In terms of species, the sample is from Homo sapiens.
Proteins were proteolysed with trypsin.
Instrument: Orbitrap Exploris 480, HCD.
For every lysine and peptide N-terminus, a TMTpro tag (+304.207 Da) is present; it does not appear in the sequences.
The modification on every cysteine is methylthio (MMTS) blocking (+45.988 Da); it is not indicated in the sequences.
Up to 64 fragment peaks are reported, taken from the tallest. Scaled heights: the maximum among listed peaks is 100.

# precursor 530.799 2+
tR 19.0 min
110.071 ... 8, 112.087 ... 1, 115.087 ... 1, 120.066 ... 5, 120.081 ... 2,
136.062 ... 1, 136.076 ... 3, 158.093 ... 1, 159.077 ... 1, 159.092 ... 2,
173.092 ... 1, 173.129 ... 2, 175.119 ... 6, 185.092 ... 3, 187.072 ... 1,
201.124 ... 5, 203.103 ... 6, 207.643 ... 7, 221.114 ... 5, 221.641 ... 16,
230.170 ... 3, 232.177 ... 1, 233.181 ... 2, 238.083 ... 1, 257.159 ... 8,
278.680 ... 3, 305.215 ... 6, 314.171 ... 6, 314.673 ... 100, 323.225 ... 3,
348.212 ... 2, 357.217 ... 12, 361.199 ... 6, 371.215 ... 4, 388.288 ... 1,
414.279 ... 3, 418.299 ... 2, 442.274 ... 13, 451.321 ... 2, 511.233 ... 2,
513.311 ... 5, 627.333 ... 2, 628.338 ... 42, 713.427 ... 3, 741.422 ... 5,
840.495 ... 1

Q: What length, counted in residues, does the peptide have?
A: Its length is 7 residues.

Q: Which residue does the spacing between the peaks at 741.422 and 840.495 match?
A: A gap of 99.073 fits valine (V), residue mass 99.068.

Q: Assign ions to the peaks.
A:
m/z 120.066: y1
m/z 221.114: y2
m/z 442.274: b1
m/z 513.311: b2
m/z 628.338: b3
m/z 741.422: b4
m/z 371.215: b4++
m/z 840.495: b5
m/z 203.103: y2-H2O
m/z 414.279: a1
m/z 713.427: a4
m/z 110.071: imm(H)
m/z 305.215: tag ion

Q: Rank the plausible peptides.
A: HADIVTT
Certainty: 99%

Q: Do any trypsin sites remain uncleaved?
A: No.

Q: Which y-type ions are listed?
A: y1 and y2.